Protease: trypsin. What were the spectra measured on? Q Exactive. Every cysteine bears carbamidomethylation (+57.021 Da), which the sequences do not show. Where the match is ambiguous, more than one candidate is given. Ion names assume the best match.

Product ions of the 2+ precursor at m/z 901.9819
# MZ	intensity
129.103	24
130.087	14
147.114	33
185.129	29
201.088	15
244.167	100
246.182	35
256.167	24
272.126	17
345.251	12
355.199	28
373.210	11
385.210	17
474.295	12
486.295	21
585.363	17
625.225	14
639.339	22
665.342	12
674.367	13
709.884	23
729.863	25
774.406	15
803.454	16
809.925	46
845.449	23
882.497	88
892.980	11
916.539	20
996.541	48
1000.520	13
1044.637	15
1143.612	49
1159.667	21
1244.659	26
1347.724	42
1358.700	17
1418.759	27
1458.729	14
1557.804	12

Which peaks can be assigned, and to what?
[(129.103, "y1-H2O"), (130.087, "y1-NH3"), (147.114, "y1"), (185.129, "b2"), (201.088, "int. AE"), (246.182, "y2"), (256.167, "b3"), (272.126, "int. AAE"), (345.251, "y3"), (385.210, "b4"), (474.295, "y4"), (665.342, "b13(2+)"), (674.367, "y12(2+)"), (709.884, "y13(2+)"), (729.863, "b14(2+)"), (774.406, "y14(2+)"), (803.454, "y7"), (809.925, "y15(2+)"), (845.449, "y16(2+)"), (892.980, "p-H2O(2+)"), (916.539, "y8"), (1000.520, "b10"), (1044.637, "y9"), (1159.667, "y10"), (1347.724, "y12"), (1418.759, "y13"), (1458.729, "b14"), (1557.804, "b15")]

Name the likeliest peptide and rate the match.
LAAEAGMDKLSLEEVVK
How sure: 99%
Further peaks fit a co-eluting peptide: GDGTNNTFNPEAVLEPK/2 at m/z 901.93, with y2 244.167, y3 373.210, y4 486.295, y5 585.363, y8 882.497, y9 996.541, y10 1143.612, y11 1244.659, y12 1358.700